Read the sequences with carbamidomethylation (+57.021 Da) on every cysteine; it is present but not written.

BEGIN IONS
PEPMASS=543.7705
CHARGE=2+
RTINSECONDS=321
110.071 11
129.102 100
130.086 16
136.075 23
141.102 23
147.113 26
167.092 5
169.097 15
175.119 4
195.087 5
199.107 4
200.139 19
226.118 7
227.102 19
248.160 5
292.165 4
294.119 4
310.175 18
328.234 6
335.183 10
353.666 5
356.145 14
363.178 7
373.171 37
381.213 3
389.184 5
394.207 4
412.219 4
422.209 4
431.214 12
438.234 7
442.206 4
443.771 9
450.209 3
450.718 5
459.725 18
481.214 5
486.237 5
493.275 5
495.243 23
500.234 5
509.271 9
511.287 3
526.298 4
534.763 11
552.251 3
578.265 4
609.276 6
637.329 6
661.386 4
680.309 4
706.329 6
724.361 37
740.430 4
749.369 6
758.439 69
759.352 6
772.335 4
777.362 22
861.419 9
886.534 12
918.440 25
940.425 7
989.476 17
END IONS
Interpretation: PAGHSQAGAYK - confident, 99%
Modifications: none
Elemental formula: C47H71N15O15
Theoretical neutral mass: 1085.5254 Da
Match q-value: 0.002
Assignments:
m/z 147.113: y1
m/z 310.175: y2
m/z 381.213: y3
m/z 438.234: y4
m/z 509.271: y5
m/z 637.329: y6
m/z 724.361: y7
m/z 861.419: y8
m/z 431.214: y8^2
m/z 918.440: y9
m/z 459.725: y9^2
m/z 989.476: y10
m/z 495.243: y10^2
m/z 169.097: b2
m/z 226.118: b3
m/z 363.178: b4
m/z 450.209: b5
m/z 578.265: b6
m/z 706.329: b8
m/z 353.666: b8^2
m/z 777.362: b9
m/z 389.184: b9^2
m/z 940.425: b10
m/z 129.102: y1-H2O
m/z 130.086: y1-NH3
m/z 292.165: y2-H2O
m/z 422.209: y8-H2O^2
m/z 450.718: y9-H2O^2
m/z 486.237: y10-H2O^2
m/z 759.352: b9-H2O
m/z 141.102: a2
m/z 335.183: a4
m/z 749.369: a9
m/z 534.763: prec-H2O^2
m/z 167.092: int. GH-CO
m/z 195.087: int. GH
m/z 110.071: Imm-H
m/z 136.075: Imm-Y

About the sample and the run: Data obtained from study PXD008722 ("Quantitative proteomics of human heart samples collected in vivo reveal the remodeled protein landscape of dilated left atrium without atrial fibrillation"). The analysed material came from Homo sapiens. Sample details: material: right atrium biopsy; clinical group: mitral valve regurgitation; fraction: 10. The protease here was trypsin. Instrument used: Q Exactive. Fragmentation used: HCD.